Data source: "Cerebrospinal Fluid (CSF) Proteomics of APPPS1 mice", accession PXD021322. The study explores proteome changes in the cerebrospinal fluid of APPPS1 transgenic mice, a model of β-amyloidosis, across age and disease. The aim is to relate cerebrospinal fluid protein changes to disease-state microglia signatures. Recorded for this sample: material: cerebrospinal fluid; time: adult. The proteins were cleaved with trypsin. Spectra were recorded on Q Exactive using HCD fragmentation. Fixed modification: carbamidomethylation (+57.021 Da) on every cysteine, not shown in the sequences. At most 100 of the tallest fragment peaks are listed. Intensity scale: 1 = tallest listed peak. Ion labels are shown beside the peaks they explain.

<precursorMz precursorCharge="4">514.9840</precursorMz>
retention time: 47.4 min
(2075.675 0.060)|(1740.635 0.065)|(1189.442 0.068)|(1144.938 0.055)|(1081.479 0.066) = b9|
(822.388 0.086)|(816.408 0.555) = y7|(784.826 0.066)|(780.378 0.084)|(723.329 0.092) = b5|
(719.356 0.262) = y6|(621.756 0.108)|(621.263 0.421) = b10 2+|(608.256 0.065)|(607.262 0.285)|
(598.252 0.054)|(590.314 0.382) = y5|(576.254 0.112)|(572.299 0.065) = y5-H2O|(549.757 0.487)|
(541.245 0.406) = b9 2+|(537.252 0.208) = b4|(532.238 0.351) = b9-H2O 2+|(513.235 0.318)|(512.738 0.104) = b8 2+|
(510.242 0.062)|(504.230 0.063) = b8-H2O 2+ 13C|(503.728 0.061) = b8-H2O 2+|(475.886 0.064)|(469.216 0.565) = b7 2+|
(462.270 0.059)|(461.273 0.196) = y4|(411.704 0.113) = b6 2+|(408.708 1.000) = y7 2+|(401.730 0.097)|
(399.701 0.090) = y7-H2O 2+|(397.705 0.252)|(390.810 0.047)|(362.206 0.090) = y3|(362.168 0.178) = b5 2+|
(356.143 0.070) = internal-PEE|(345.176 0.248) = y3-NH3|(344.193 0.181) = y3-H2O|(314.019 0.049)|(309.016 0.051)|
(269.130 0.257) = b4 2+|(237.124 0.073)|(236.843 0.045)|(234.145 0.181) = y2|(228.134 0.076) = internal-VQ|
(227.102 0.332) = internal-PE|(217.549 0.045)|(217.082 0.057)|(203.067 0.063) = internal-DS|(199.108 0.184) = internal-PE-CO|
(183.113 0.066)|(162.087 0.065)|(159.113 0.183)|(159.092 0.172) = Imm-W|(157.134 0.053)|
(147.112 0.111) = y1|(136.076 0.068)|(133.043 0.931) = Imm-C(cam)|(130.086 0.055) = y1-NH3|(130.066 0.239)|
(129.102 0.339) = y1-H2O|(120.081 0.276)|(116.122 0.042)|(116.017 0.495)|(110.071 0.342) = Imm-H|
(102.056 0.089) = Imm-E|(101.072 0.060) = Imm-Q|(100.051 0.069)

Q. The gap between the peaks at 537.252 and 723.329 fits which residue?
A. Peak-to-peak difference 186.077; matches tryptophan (W), residue mass 186.079.

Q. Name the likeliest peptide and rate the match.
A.
1. HRQDWVDSGCPEEVQSK | secure, 99%

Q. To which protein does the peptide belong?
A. Plexin domain-containing protein 2 (Plxdc2, Q9DC11), residues 362 to 378.